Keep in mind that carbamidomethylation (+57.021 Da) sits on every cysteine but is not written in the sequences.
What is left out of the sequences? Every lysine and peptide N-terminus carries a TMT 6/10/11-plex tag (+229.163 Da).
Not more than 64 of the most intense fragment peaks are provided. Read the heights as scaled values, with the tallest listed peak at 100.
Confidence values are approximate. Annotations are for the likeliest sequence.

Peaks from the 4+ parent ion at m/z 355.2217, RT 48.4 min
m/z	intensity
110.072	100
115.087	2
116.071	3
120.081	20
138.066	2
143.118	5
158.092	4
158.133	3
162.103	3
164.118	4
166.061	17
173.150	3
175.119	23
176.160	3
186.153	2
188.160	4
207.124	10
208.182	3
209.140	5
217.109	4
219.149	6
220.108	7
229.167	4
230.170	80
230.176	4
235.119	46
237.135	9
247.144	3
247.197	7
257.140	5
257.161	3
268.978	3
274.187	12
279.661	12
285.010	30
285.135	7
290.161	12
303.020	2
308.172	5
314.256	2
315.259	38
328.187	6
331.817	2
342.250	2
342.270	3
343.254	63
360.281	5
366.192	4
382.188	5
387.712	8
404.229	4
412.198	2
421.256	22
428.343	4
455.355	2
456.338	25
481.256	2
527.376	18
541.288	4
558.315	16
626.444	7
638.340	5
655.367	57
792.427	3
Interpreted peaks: y1 +R (175.119), y2 +V (274.187), y3 +F (421.256), y4 +H (558.315), y4(2+) (279.661), y5 +P (655.367), y5(2+) (328.187), y6 +H (792.427), b1 +I (343.254), b2 +I (456.338), b3 +A (527.376), b4 +V (626.444), y1-NH3 (158.092), y2-NH3 (257.161), y3-NH3 (404.229), y4-NH3 (541.288), y5-NH3 (638.340), a1 (315.259), a2 (428.343), internal-HP-CO (207.124), internal-VH-CO (209.140), internal-FV-CO (219.149), internal-HP (235.119), internal-VH (237.135), internal-FV (247.144), internal-HF-CO (257.140), internal-HF (285.135), internal-AVH (308.172), internal-PHF (382.188), internal-PHFV (481.256), Imm-H (110.072), Imm-F (120.081), whole tag (230.170)
Peptide call: IIAVHPHFVR
Probability correct: 0.99
Formula: C65[13C]4H109N18[15N]O13
Error: +1.4 ppm
Bond coverage: 9 of 9
From protein: Vacuolar protein sorting-associated protein 41 homolog (VPS41, P49754)
Position in protein: 129-138
Species: Homo sapiens
Neutral mass: 1416.858 Da
Residues whose order the peaks leave open: none

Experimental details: Species of origin: Homo sapiens. Experimental condition: run type: fraction series; material: cells; fraction: 8. Digested with trypsin. Peptides were fragmented with HCD and the spectra were recorded on Q Exactive HF.